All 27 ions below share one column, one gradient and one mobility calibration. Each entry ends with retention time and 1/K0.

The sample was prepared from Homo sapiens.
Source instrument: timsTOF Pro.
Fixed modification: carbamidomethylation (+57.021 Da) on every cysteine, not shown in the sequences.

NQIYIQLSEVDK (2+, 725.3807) RT 58.5 min; 1/K0 = 0.987
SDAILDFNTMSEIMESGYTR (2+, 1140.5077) RT 98.0 min; 1/K0 = 1.214
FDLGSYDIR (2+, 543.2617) RT 61.3 min; 1/K0 = 0.890
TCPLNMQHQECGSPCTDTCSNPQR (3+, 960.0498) RT 32.9 min; 1/K0 = 0.995
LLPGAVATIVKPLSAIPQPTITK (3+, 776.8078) RT 87.5 min; 1/K0 = 0.955
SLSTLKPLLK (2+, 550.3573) RT 44.4 min; 1/K0 = 0.903
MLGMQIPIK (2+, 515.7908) RT 64.4 min; 1/K0 = 0.855
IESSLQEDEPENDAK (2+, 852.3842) RT 33.0 min; 1/K0 = 1.047
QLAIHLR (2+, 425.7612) RT 33.0 min; 1/K0 = 0.790
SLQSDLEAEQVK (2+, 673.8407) RT 44.9 min; 1/K0 = 0.956
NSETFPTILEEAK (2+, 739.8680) RT 63.8 min; 1/K0 = 1.012
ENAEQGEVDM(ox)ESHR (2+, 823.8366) RT 17.8 min; 1/K0 = 1.004
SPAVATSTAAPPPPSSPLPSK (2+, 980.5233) RT 46.7 min; 1/K0 = 1.147
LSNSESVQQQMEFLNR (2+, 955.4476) RT 57.7 min; 1/K0 = 1.124
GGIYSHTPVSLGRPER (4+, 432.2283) RT 35.6 min; 1/K0 = 0.785
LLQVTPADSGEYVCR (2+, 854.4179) RT 52.9 min; 1/K0 = 1.070
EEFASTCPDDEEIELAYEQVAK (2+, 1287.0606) RT 78.2 min; 1/K0 = 1.305
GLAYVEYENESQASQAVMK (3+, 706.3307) RT 57.5 min; 1/K0 = 0.981
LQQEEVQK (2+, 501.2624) RT 14.6 min; 1/K0 = 0.838
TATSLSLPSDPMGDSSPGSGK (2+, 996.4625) RT 58.1 min; 1/K0 = 1.129
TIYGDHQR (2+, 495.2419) RT 6.7 min; 1/K0 = 0.837
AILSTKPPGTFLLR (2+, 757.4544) RT 62.6 min; 1/K0 = 1.079
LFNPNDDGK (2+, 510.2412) RT 28.0 min; 1/K0 = 0.845
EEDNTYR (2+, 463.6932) RT 1.0 min; 1/K0 = 0.795
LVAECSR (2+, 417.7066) RT 13.4 min; 1/K0 = 0.767
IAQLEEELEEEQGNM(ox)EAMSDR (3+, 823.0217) RT 59.6 min; 1/K0 = 0.945
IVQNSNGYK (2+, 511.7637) RT 13.2 min; 1/K0 = 0.828